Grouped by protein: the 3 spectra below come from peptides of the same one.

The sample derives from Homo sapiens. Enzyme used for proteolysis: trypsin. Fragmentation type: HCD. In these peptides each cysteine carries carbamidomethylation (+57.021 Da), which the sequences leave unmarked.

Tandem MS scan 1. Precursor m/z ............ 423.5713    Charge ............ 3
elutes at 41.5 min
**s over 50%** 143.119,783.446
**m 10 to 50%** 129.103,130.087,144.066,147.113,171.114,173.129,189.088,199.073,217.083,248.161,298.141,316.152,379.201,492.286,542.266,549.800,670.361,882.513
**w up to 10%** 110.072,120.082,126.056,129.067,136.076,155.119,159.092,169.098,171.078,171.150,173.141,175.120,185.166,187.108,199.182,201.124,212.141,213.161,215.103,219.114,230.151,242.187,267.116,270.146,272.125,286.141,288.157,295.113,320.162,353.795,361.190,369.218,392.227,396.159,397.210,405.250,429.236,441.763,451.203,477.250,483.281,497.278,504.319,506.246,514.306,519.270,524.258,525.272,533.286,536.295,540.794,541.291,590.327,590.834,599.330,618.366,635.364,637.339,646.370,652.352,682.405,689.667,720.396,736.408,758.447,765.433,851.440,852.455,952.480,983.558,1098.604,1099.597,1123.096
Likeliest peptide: AVDTVLKYMTK [99%]
Ions assigned:
y1: 147.113
y2: 248.161
y3: 379.201
y4: 542.266
y5: 670.361
y6: 783.446
y6(2+): 392.227
y7: 882.513
y7(2+): 441.763
y8: 983.558
y8(2+): 492.286
y9(2+): 549.800
b2: 171.114
b3: 286.141
y1-H2O: 129.103
y1-NH3: 130.087
y2-H2O: 230.151
y3-H2O: 361.190
y4-H2O: 524.258
y5-H2O: 652.352
y6-H2O: 765.433
y8-H2O(2+): 483.281
y9-H2O(2+): 540.794
y9-NH3(2+): 541.291
y10-H2O(2+): 590.327
a2: 143.119
internal TV-CO: 173.129
internal VL-CO: 185.166
internal VD-CO: 187.108
internal DT-CO: 189.088
internal DT-H2O: 199.073
internal TV: 201.124
internal VL: 213.161
internal VD: 215.103
internal DT: 217.083
internal LK: 242.187
internal YM-CO: 267.116
internal YM: 295.113
internal VDT-H2O: 298.141
internal VDT: 316.152
internal YMT: 396.159
internal LKY: 405.250
internal DTVL: 429.236
internal VLKY: 504.319
internal LKYM: 536.295
immonium Y: 136.076
y10-H2O(2+)+i: 590.834

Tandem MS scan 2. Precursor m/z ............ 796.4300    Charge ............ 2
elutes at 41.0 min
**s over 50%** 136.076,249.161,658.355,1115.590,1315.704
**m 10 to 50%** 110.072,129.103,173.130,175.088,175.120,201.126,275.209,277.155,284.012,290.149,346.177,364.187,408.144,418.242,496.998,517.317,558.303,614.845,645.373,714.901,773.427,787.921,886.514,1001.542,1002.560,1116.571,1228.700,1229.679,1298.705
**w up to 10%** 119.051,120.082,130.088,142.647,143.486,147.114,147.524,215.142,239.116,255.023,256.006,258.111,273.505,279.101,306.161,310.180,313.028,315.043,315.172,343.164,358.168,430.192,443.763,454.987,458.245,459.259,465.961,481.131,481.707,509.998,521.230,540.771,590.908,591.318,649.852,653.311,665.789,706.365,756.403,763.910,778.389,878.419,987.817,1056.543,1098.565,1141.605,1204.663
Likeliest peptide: YISLNDLQQVKDR [99%]
Ions assigned:
y1: 175.120
y2: 290.149
y3: 418.242
y4: 517.317
y5: 645.373
y6: 773.427
y7: 886.514
y7(2+): 443.763
y8: 1001.542
y9: 1115.590
y9(2+): 558.303
y10(2+): 614.845
y11: 1315.704
y11(2+): 658.355
y12(2+): 714.901
b2: 277.155
b3: 364.187
b5: 591.318
y6-NH3: 756.403
y9-NH3: 1098.565
y11-NH3(2+): 649.852
b3-H2O: 346.177
b4-H2O: 459.259
a2: 249.161
precursor-NH3(2+): 787.921
internal IS-CO: 173.130
internal IS: 201.126
internal LND: 343.164
immonium Y: 136.076

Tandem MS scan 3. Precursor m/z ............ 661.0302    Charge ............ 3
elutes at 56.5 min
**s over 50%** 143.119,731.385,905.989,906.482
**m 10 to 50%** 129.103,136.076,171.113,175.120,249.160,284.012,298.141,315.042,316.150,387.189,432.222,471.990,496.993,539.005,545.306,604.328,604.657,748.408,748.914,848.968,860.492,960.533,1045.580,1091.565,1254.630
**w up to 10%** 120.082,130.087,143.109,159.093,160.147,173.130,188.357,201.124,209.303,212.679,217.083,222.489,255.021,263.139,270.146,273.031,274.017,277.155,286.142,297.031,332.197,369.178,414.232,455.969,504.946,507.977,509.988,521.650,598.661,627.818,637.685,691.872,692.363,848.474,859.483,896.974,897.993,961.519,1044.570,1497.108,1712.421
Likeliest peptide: AVDTVLKYMTKWIQER [99%]
Ions assigned:
y1: 175.120
y3: 432.222
y4: 545.306
y5: 731.385
y6: 859.483
y7: 960.533
y8: 1091.565
y9: 1254.630
y9(2+): 627.818
y10(2+): 691.872
y11(2+): 748.408
y13(2+): 848.474
y14(2+): 905.989
y14(3+): 604.328
b2: 171.113
b3: 286.142
b4: 387.189
y14-H2O(2+): 896.974
b4-H2O: 369.178
a2: 143.119
internal TV-CO: 173.130
internal TV: 201.124
internal DT: 217.083
internal VDT-H2O: 298.141
internal VDT: 316.150
immonium Y: 136.076
immonium W: 159.093
y14(3+)+i: 604.657
y11(2+)+i: 748.914
y14(2+)+i: 906.482

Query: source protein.
Glycerophosphocholine cholinephosphodiesterase ENPP6 (ENPP6, Q6UWR7).

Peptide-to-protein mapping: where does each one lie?
AVDTVLKYMTK (212-222), AVDTVLKYMTKWIQER (212-227), YISLNDLQQVKDR (258-270).

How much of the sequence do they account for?
7% of the protein: 29 of 440 residues.